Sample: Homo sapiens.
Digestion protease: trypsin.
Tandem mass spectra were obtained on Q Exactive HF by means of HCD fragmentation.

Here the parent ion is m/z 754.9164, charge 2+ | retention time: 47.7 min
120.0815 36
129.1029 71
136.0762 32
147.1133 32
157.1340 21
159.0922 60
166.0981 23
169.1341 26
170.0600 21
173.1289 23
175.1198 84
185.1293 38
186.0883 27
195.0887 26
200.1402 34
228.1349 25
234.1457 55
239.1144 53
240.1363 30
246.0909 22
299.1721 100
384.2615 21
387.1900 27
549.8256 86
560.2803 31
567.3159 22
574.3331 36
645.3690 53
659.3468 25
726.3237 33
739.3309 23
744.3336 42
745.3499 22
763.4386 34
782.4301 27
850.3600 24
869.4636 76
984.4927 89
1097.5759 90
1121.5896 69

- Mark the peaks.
  175.1198 is y1, 574.3331 is y5, 645.3690 is y6, 782.4301 is y7, 869.4636 is y8, 984.4927 is y9, 1097.5759 is y10, 185.1293 is b2, 299.1721 is b3, 659.3468 is b13-NH3++, 157.1340 is a2

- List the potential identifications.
  IANILDSHAATLNR
Confidence: very high

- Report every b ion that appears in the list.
  b2 and b3.